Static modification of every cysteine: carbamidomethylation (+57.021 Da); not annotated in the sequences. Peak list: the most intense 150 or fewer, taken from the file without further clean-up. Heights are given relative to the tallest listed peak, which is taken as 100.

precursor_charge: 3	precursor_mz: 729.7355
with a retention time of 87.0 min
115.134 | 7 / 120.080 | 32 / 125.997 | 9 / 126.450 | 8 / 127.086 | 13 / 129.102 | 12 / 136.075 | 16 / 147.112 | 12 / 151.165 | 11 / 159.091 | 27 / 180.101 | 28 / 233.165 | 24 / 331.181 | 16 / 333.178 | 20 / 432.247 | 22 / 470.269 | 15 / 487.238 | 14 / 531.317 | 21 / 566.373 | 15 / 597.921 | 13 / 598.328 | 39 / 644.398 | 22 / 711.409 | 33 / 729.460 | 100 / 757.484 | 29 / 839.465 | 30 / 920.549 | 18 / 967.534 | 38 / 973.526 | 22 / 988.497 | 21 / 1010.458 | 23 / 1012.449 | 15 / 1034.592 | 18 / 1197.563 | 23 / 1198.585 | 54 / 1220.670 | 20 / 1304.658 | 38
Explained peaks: 147.112: y1 | 333.178: y3 | 432.247: y4 | 531.317: y5 | 644.398: y6 | 757.484: y7 | 920.549: y8 | 1034.592: y9 | 1220.670: y10 | 470.269: b4 | 598.328: b5 | 711.409: b6 | 839.465: b7 | 967.534: b8 | 129.102: y1-H2O | 127.086: b2-NH3²⁺ | 136.075: immonium Y | 159.091: immonium W
Putative peptide: IREAQLQQWNYLLVVGEK [99%]
Modifications: none
Chemical formula: C100H159N27O28
Calculated mass: 2186.1848 Da
Error: -0.1 ppm
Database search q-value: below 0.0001
Observed mass: 2186.185 Da
Residues the ladder does not order: I1-A4, G16-E17

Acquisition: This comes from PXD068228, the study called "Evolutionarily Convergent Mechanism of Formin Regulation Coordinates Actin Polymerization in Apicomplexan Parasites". In terms of species, the sample is from Toxoplasma gondii ME49. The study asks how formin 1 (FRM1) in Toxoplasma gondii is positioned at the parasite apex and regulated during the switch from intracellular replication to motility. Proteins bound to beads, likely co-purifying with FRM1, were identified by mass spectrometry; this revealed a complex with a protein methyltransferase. Protein digestion was performed with trypsin. Spectrometer: Orbitrap Eclipse.